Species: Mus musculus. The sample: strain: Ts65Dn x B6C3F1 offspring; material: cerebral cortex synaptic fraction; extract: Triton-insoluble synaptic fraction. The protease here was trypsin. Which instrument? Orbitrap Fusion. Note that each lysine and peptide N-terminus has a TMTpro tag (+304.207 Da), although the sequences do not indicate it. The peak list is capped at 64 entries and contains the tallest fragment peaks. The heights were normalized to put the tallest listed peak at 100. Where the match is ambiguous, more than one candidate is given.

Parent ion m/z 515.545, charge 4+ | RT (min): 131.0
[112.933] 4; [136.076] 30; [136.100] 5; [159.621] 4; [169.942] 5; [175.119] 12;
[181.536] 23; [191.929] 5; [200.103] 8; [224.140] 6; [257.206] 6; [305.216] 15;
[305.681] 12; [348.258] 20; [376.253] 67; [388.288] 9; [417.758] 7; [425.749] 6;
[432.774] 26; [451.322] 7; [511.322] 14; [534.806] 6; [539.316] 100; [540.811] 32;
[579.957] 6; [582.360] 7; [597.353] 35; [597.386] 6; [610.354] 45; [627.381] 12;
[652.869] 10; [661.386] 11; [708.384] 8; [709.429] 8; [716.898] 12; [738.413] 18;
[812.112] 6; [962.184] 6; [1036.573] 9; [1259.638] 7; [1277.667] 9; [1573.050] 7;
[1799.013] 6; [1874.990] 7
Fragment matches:
y1	175.119
y4^2+	432.774
y6^2+	540.811
y7^2+	597.353
y8^2+	661.386
b1	376.253
b2	539.316
b3	610.354
b4	738.413
y8-NH3^2+	652.869
y9-NH3^2+	716.898
a1	348.258
a2	511.322
a3	582.360
internal AQ	200.103
Y immonium	136.076
whole tag	305.216
Peptide: AYAQQLTDWAKR
Assignment confidence: 0.99
PTMs: only the fixed ones | Elemental formula: C81[13C]14H149N21[15N]4O25 | Calculated mass: 2058.1508 Da | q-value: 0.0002 | Protein match: Protein kinase C and casein kinase substrate in neurons protein 1 (Pacsin1, Q61644) | Measured neutral mass: 2058.151 Da